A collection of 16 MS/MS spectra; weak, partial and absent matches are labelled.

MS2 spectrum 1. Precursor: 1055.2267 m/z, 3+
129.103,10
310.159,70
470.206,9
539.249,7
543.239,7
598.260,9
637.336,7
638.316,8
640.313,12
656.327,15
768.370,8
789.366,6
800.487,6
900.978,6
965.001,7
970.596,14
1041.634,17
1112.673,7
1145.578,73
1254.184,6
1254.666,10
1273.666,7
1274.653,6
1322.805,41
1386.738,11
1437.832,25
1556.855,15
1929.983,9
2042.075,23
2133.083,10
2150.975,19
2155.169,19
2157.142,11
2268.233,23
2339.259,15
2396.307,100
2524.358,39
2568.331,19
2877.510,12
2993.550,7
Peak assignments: 1145.578 y10+, 1273.666 y11+, 637.336 y11++, 1386.738 y12+, 1556.855 y14+, 965.001 y17++, 2042.075 y18+, 2155.169 y19+, 2268.233 y20+, 2339.259 y21+, 2396.307 y22+, 2524.358 y23+, 2993.550 y25+, 640.313 b4+, 768.370 b5+, 1254.184 y23-NH3++, 470.206 int(DK[Biotin]), 598.260 int(DK[Biotin]Q)
ID: GIDK[Biotin]QGALLLEQDGIIKPWMGGEISLR (40%)

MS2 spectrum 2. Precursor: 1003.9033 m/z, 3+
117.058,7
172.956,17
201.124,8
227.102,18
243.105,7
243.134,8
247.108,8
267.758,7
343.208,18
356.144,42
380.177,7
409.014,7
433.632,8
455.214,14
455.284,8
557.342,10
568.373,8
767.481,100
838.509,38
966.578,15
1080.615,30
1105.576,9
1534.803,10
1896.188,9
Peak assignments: 343.208 y3+, 557.342 y5+, 767.481 y7+, 838.509 y8+, 966.578 y10+, 1080.615 y11+, 1534.803 y15+, 243.134 b2+, 455.284 b4+, 568.373 b5+, 227.102 int(PE), 356.144 int(PEE), 455.214 int(PEEV)
ID: LEVLLLENNPLLLPEEVNGAAPITIAPR isolated at M+1 (45%) / LEVLLLEN[Deamidated]NPLLLPEEVNGAAPITIAPR (25%) / LEVLLLENN[Deamidated]PLLLPEEVNGAAPITIAPR (20%)
The extra dalton could be deamidation or an isotope peak.

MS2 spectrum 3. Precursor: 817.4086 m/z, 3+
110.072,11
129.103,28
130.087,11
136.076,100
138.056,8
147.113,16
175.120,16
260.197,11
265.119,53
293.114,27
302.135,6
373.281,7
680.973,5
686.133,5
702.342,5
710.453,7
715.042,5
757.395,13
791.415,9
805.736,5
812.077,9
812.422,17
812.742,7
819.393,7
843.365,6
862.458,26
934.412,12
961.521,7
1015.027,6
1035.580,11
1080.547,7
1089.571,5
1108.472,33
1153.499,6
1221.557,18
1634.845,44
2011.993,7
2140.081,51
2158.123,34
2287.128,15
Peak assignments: 147.113 y1+, 260.197 y2+, 373.281 y3+, 710.453 y6+, 1035.580 y9+, 1015.027 y17++, 2158.123 y18+, 2287.128 y19+, 293.114 b2+, 1153.499 b9+, 129.103 y1-H2O+, 130.087 y1-NH3+, 2140.081 y18-H2O+, 265.119 a2+, 110.072 immonium H, 136.076 immonium Y
ID: YEEAH[Oxidation]EHLQYVTSHTHVLLK (20%) / YEEAHEH[Oxidation]LQYVTSHTHVLLK (20%)
The site of the modification is ambiguous.

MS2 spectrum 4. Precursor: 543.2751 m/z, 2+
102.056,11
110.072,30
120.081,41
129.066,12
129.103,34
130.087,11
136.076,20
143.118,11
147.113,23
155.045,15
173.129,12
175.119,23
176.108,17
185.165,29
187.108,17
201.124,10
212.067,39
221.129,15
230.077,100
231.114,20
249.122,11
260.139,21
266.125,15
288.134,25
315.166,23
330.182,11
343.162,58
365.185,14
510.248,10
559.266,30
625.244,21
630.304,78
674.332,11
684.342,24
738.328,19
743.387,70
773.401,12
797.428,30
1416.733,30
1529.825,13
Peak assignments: 147.113 y1+, 365.185 y3+, 559.266 y5+, 630.304 y6+, 743.387 y7+, 230.077 b3+, 343.162 b4+, 129.103 y1-H2O+, 130.087 y1-NH3+, 155.045 b2-H2O+, 212.067 b3-H2O+, 315.166 a4+, 129.066 int(AG), 266.125 int(AGH), 110.072 immonium H
ID: [Formyl]-GSGLIAGHMSK (80%) / GS[Formyl]GLIAGHMSK (5%)
The site of the modification is ambiguous.

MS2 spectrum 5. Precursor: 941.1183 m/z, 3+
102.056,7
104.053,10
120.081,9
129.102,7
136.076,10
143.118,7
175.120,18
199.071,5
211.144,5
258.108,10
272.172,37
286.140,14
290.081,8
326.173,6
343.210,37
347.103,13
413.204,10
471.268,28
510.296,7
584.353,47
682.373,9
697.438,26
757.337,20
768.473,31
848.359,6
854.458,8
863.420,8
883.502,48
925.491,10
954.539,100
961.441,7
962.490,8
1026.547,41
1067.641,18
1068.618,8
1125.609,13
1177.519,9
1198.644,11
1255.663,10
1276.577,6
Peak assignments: 175.120 y1+, 272.172 y2+, 343.210 y3+, 471.268 y4+, 584.353 y5+, 697.438 y6+, 768.473 y7+, 883.502 y8+, 954.539 y9+, 286.140 b3+, 848.359 b8+, 961.441 b9+, 1177.519 b11+, 143.118 a2+, 258.108 int(ADA), 290.081 int(C[Carbamidomethyl]E), 347.103 int(GC[Carbamidomethyl]E), 102.056 immonium E, 104.053 immonium M
ID: AVDLGM[Oxidation]NMITDVGC[Carbamidomethyl]EMIADALLQAPR isolated at M+1 (50%) / AVDLGMNM[Oxidation]ITDVGC[Carbamidomethyl]EMIADALLQAPR isolated at M+1 (45%)
The site of the modification is ambiguous.

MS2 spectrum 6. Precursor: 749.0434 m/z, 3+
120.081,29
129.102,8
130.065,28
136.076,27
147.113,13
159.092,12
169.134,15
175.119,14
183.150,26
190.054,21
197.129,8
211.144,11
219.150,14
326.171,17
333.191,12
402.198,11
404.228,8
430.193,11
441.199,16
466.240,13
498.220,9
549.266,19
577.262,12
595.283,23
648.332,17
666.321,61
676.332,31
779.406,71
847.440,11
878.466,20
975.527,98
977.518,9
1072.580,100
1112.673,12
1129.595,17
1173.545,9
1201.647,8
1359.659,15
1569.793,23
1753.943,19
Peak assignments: 175.119 y1+, 466.240 y3+, 595.283 y4+, 666.321 y5+, 779.406 y6+, 878.466 y7+, 975.527 y8+, 1072.580 y9+, 1129.595 y10+, 1359.659 y12+, 1569.793 y14+, 676.332 b7+, 1173.545 b12+, 219.150 a2+, 648.332 a7+, 169.134 int(PV-CO), 183.150 int(IP-CO), 197.129 int(PV), 211.144 int(IP), 326.171 int(PID), 441.199 int(PIDD), 498.220 int(PIDDG), 120.081 immonium F, 136.076 immonium Y
ID: VFN[Deamidated]GSGIPIDDGPPVLAEQYR (85%)
Stretches of unproven order: V1-I7, P8-I9, Q19-Y20

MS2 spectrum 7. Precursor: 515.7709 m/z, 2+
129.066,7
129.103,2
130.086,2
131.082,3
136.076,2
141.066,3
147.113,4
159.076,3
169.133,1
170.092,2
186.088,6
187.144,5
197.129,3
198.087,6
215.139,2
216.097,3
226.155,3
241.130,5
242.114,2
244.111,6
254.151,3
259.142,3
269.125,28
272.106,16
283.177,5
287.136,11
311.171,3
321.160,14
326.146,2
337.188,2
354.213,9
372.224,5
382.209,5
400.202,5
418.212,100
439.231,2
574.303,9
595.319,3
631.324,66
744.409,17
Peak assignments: 147.113 y1+, 321.160 y2+, 418.212 y3+, 574.303 y5+, 631.324 y6+, 744.409 y7+, 129.066 b2+, 186.088 b3+, 287.136 b4+, 129.103 y1-H2O+, 130.086 y1-NH3+, 400.202 y3-H2O+, 269.125 b4-H2O+, 382.209 b5-H2O+, 439.231 b6-H2O+, 595.319 b8-H2O+, 259.142 a4+, 131.082 int(GT-CO), 141.066 int(GT-H2O), 159.076 int(GT), 169.133 int(VP-CO), 187.144 int(TI-CO), 197.129 int(VP), 198.087 int(GGT-H2O), 215.139 int(TI), 216.097 int(GGT), 244.111 int(PC[Propionamide]-CO), 254.151 int(GVP), 272.106 int(PC[Propionamide]), 311.171 int(GGVP)
ID: AGGTIGGVPC[Propionamide]K (90%)
Stretches of unproven order: A1-G2, G7-V8

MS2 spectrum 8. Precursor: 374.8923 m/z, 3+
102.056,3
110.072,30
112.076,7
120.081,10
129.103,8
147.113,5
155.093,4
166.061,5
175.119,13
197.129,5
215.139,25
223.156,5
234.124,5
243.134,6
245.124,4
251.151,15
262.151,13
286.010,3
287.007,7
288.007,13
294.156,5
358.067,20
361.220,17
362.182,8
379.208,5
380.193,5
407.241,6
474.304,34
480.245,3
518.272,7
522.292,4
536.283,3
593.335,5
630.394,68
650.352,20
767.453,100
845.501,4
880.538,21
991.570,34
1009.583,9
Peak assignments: 175.119 y1+, 262.151 y2+, 361.220 y3+, 474.304 y4+, 630.394 y5+, 767.453 y6+, 880.538 y7+, 1009.583 y8+, 243.134 b2+, 245.124 y2-NH3+, 991.570 y8-H2O+, 215.139 a2+, 223.156 int(LH-CO), 251.151 int(LH), 294.156 int(HK[Formyl]), 362.182 int(ELH-H2O), 380.193 int(ELH), 407.241 int(LHK[Formyl]), 536.283 int(ELHK[Formyl]), 102.056 immonium E, 110.072 immonium H
ID: LELHK[Formyl]LVSR (90%)
Stretches of unproven order: none

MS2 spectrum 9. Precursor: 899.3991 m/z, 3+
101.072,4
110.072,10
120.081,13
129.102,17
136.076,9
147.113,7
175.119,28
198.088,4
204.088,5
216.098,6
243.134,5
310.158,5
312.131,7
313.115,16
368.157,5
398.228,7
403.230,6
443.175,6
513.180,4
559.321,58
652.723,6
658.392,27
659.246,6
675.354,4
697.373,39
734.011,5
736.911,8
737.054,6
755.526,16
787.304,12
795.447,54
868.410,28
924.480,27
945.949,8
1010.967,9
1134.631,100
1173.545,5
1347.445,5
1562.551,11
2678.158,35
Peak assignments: 175.119 y1+, 403.230 y3+, 559.321 y5+, 658.392 y6+, 795.447 y7+, 398.228 y7++, 924.480 y8+, 1134.631 y10+, 675.354 y12++, 945.949 y19++, 216.098 b2+, 1562.551 b16+, 198.088 b2-H2O+, 312.131 b3-H2O+, 313.115 b3-NH3+, 443.175 b4-H2O+, 659.246 b6-H2O+, 101.072 a1+, 243.134 int(LE), 110.072 immonium H
ID: QSNMSEESGGEGGD[Dehydrated]TNPLEHVGVVER (20%) / QSNMSEES[Dehydrated]GGEGGDTNPLEHVGVVER (5%) / QSNMSEESGGE[Dehydrated]GGDTNPLEHVGVVER (5%)
The site of the modification is ambiguous.

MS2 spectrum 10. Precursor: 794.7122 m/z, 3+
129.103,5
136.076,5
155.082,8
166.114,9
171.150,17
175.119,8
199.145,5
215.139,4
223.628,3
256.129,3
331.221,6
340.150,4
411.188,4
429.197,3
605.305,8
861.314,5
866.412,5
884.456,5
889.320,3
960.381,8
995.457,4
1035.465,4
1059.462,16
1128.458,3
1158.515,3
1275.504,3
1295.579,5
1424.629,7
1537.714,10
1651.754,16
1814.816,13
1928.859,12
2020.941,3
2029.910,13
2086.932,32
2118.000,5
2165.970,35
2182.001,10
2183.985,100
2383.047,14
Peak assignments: 175.119 y1+, 331.221 y2+, 166.114 y2++, 223.628 y3++, 1295.579 y10+, 1424.629 y11+, 1537.714 y12+, 1651.754 y13+, 1814.816 y14+, 1928.859 y15+, 2029.910 y16+, 2086.932 y17+, 2183.985 y18+, 199.145 b2+, 1035.465 y17-NH3++, 2165.970 y18-H2O+, 171.150 a2+, 155.082 int(PG), 256.129 int(PGT), 136.076 immonium Y
ID: VVPGTNYNLEIQC[Carbamidomethyl]GM[Dioxidation]IDDRR (80%)

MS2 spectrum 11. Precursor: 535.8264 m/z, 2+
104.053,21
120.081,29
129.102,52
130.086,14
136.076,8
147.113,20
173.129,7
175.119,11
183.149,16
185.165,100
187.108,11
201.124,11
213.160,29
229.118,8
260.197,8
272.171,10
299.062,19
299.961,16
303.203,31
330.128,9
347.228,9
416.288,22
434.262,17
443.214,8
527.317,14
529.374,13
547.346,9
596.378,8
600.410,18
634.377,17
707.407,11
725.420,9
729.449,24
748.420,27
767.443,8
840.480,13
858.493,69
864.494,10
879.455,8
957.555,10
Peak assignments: 147.113 y1+, 303.203 y2+, 416.288 y3+, 529.374 y4+, 600.410 y5+, 729.449 y6+, 858.493 y7+, 957.555 y8+, 213.160 b2+, 129.102 y1-H2O+, 130.086 y1-NH3+, 840.480 y7-H2O+, 185.165 a2+, 527.317 parent-NH3++, 201.124 int(VE-CO), 229.118 int(VE), 330.128 int(EEA), 443.214 int(EEAL)
ID: LVEEALLK[Formyl]K (90%)
Stretches of unproven order: none

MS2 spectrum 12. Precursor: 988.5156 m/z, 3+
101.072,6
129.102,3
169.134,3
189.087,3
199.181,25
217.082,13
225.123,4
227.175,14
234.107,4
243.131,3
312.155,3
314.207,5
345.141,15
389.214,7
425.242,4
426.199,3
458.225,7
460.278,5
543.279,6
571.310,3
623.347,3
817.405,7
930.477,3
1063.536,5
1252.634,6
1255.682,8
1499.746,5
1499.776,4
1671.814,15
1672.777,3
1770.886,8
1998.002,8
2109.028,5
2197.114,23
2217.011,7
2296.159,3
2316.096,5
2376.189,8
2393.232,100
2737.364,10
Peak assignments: 389.214 y4+, 817.405 y8+, 930.477 y9+, 1499.776 y14+, 1671.814 y16+, 1770.886 y17+, 1998.002 y19+, 1063.536 y20++, 2197.114 y21+, 2296.159 y22+, 2393.232 y23+, 2737.364 y26+, 227.175 b2+, 314.207 b3+, 571.310 b5+, 129.102 y1-H2O+, 2109.028 y20-NH3+, 2376.189 y23-NH3+, 1252.634 y24-NH3++, 425.242 b4-H2O+, 199.181 a2+, 189.087 int(SE-CO), 217.082 int(SE), 345.141 int(SEQ), 458.225 int(ISEQ), 623.347 int(PVAQNL), 101.072 immonium Q
ID: LISEQPVAQNLVGDN[Deamidated]QPTKLGELEGNAK (65%) / LISEQPVAQNLVGDNQ[Deamidated]PTKLGELEGNAK (20%)
The site of the modification is ambiguous.

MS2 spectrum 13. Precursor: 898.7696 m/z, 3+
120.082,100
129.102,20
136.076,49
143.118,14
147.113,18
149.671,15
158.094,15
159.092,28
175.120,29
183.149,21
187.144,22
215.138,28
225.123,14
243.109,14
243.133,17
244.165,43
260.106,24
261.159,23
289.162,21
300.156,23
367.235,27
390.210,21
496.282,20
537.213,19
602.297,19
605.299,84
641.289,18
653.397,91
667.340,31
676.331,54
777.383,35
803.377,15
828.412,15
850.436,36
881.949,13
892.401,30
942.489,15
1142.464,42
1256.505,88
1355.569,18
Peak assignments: 175.120 y1+, 289.162 y2+, 390.210 y3+, 605.299 y5+, 676.331 y6+, 777.383 y7+, 892.401 y8+, 1142.464 y10+, 1256.505 y11+, 1355.569 y12+, 243.133 b2+, 300.156 b3+, 942.489 b9+, 158.094 y1-NH3+, 225.123 b2-H2O+, 496.282 b5-H2O+, 215.138 a2+
ID: ELGITLEDALNAVVNSM[Dioxidation]DTASQTNR (90%)
Stretches of unproven order: E1-L2, I4-A9, L10-V13, S16-M17, S21-Q22

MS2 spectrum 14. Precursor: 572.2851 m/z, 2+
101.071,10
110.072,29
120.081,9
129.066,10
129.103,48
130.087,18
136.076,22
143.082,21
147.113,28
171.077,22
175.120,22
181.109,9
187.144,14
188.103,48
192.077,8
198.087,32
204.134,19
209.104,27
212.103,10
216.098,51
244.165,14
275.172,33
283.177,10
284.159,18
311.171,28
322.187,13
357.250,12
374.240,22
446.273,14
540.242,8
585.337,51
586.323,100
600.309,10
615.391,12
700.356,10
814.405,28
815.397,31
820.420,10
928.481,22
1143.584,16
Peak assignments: 147.113 y1+, 204.134 y2+, 275.172 y3+, 374.240 y4+, 585.337 y6+, 815.397 y8+, 928.481 y9+, 216.098 b2+, 129.103 y1-H2O+, 130.087 y1-NH3+, 198.087 b2-H2O+, 311.171 b3-H2O+, 188.103 a2+, 101.071 int(AG-CO), 129.066 int(AG), 212.103 int(PN)
ID: NTIN[Deamidated]DPNVAGK (75%) / NTINDPN[Deamidated]VAGK (25%)
The site of the modification is ambiguous.

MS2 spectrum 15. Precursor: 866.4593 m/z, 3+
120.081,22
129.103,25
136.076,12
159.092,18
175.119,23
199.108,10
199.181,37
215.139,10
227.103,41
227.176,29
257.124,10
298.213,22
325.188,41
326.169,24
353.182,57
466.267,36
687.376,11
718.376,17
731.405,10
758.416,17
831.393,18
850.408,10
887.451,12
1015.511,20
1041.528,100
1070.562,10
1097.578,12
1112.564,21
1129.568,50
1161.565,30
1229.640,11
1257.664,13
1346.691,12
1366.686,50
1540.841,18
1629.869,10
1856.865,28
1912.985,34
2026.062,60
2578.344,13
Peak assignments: 175.119 y1+, 731.405 y7+, 1161.565 y10+, 1346.691 y11+, 1629.869 y14+, 257.124 b3+, 1097.578 y10-CH4SO+, 353.182 b4-NH3+, 466.267 b5-NH3+, 758.416 b14-H2O++, 298.213 int(ALL), 159.092 immonium W
ID: QGALLLEQDGIIK[Carbamidomethyl]PWM[Oxidation]GGEISLR (35%)

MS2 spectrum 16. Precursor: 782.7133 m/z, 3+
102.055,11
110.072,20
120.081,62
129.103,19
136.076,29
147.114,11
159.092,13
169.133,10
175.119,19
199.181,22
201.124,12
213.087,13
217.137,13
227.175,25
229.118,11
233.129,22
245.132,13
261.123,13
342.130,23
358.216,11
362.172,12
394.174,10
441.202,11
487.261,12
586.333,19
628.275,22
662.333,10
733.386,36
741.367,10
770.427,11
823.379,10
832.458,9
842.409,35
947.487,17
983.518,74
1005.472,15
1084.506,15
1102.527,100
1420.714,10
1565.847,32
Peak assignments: 147.114 y1+, 394.174 y3+, 628.275 y5+, 741.367 y6+, 842.409 y7+, 1005.472 y8+, 1102.527 y9+, 245.132 b2+, 358.216 b3+, 586.333 b5+, 129.103 y1-H2O+, 362.172 y6-H2O++, 1084.506 y9-H2O+, 217.137 a2+, 201.124 int(LS), 213.087 int(PD), 229.118 int(VE), 233.129 int(PY-CO), 261.123 int(PY), 342.130 int(PDE), 441.202 int(PDEV), 102.055 immonium E, 120.081 immonium F, 136.076 immonium Y
ID: LMLVESQPDEVPYTLSFSC[Carbamidomethyl]K isolated at M+3 (90%) / LMLVESQ[Deamidated]PDEVPYTLSFSC[Carbamidomethyl]K isolated at M+2 (5%)
The extra dalton could be deamidation or an isotope peak.
Stretches of unproven order: L1-M2, V4-E5, S6-V11, S16-F17, S18-C19

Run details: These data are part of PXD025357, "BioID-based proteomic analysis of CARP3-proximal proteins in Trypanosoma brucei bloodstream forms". Origin (species): Trypanosoma brucei. Peptides were generated by digestion with trypsin. The measurements were made on Q Exactive. Multiply charged fragments may be listed at their singly charged m/z, since the data were charge-deconvoluted.